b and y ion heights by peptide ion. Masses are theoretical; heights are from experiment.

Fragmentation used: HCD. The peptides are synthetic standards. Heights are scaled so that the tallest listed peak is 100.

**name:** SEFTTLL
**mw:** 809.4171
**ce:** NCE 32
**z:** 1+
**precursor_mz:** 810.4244
m/z (Th)     Intensity    ion
217.082      100          b2
245.186      26           y2
346.234      4            y3
364.150      60           b3
447.281      3            y4
465.198      23           b4
566.246      8            b5
679.330      4            b6

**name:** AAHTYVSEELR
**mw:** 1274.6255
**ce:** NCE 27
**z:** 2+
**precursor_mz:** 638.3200
m/z (Th)     Intensity    ion
175.119      6            y1
280.140      46           b3
288.203      19           y2
381.188      25           b4
417.246      4            y3
544.251      10           b5
546.288      4            y4
567.283      100          y9++
602.801      9            y10++
633.320      28           y5
643.320      11           b6
732.389      35           y6
895.452      59           y7
988.437      7            b9
996.500      85           y8
1101.521     2            b10
1133.559     2            y9

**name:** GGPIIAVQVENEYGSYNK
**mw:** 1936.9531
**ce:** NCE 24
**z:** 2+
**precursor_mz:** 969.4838
m/z (Th)     Intensity    ion
147.113      22           y1
212.103      30           b3
261.156      17           y2
325.187      65           b4
424.219      17           y3
438.271      63           b5
509.308      70           b6
511.251      11           y4
568.273      40           y5
608.377      62           b7
731.336      29           y6
736.435      24           b8
807.394      5            y14++
835.504      30           b9
860.378      10           y7
912.462      14           y16++
964.546      11           b10
974.421      22           y8
1103.464     56           y9
1202.532     41           y10
1330.591     100          y11
1370.695     6            b13
1429.659     79           y12
1500.697     94           y13
1613.781     38           y14

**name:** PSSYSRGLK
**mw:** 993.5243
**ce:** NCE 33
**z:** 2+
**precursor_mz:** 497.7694
m/z (Th)     Intensity    ion
147.113      20           y1
185.092      19           b2
260.197      3            y2
272.124      4            b3
317.218      3            y3
405.727      4            y7++
424.717      3            b8++
449.243      11           y8++
473.319      1            y4
560.352      11           y5
723.415      16           y6
735.342      2            b7
810.447      61           y7
848.426      5            b8
897.479      100          y8

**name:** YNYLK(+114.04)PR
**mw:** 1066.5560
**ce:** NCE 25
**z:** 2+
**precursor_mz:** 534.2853
m/z (Th)     Intensity    ion
175.119      5            y1
272.172      50           y2
278.114      70           b2
314.200      1            y4++
395.732      15           y5++
441.177      25           b3
452.754      9            y6++
514.310      59           y3
554.261      5            b4
627.394      60           y4
790.457      100          y5
796.399      16           b5
904.500      21           y6

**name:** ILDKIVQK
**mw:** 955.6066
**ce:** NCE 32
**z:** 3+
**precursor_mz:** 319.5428
m/z (Th)     Intensity    ion
147.113      72           y1
244.166      8            y4++
275.171      66           y2
308.213      13           y5++
365.727      20           y6++
374.240      100          y3
422.269      7            y7++
470.297      52           b4
487.324      78           y4
615.419      40           y5
730.446      51           y6

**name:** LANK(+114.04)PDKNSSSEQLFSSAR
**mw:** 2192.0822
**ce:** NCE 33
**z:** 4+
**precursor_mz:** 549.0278
m/z (Th)     Intensity    ion
175.119      9            y1
185.128      10           b2
246.156      4            y2
284.148      6            y5++
299.171      5            b3
333.188      16           y3
420.220      85           y4
541.309      17           b4
541.783      1            b9++
567.289      100          y5
585.299      3            b10++
628.815      7            b11++
656.810      2            y12++
680.373      27           y6
693.336      11           b12++
753.389      2            b6
757.366      15           b13++
778.371      1            y14++
808.431      4            y7
813.908      3            b14++
1082.559     2            b9
1169.591     2            b10
1385.666     2            b12

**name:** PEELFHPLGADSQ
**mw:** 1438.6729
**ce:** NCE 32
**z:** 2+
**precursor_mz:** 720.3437
m/z (Th)     Intensity    ion
227.103      100          b2
349.135      7            y3
356.145      72           b3
377.182      14           b6++
425.708      6            b7++
469.229      32           b4
482.250      18           b8++
510.761      21           b9++
546.280      17           b10++
603.793      56           b11++
616.298      21           b5
647.309      20           b12++
753.357      77           b6
850.409      8            b7
963.493      15           b8
1020.515     6            b9
1091.552     14           b10
1206.579     4            b11

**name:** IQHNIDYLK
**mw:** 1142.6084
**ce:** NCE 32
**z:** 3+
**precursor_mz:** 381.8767
m/z (Th)     Intensity    ion
147.113      100          y1
190.108      3            b3++
242.150      3            b2
247.130      5            b4++
260.197      49           y2
303.672      1            b5++
361.185      8            b6++
379.209      28           b3
423.260      42           y3
451.740      17           y7++
493.252      22           b4
538.287      43           y4
606.336      3            b5
651.371      10           y5
721.363      8            b6
765.414      29           y6
884.426      3            b7
902.473      2            y7

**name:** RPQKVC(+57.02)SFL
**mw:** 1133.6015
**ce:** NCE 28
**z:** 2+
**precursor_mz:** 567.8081
m/z (Th)     Intensity    ion
132.102      11           y1
254.161      21           b2
279.170      32           y2
382.220      21           b3
385.211      11           b6++
428.727      27           b7++
502.261      100          b8++
510.315      17           b4
526.233      12           y4
609.383      47           b5
769.414      27           b6
856.446      27           b7
1003.514     7            b8

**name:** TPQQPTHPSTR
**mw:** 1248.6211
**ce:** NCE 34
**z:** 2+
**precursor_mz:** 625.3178
m/z (Th)     Intensity    ion
175.119      5            y1
199.108      11           b2
299.159      3            y5++
327.166      6            b3
398.209      4            y7++
455.225      15           b4
460.251      35           y4
574.794      17           y10++
795.411      100          y7
923.469      21           y8
1051.528     12           y9

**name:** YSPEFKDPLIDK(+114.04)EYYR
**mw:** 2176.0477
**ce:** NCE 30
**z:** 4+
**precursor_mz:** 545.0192
m/z (Th)     Intensity    ion
175.119      23           y1
251.103      90           b2
338.182      51           y2
436.717      35           y5++
437.563      6            y9+++
494.230      36           y6++
501.246      90           y3
550.772      34           y7++
630.288      91           y4
642.991      100          y14+++
653.322      30           b11++
655.841      81           y9++
672.002      19           y15+++
777.402      12           y11++
850.936      26           y12++
872.426      35           y5
915.457      27           y13++
987.453      83           y6
1100.537     31           y7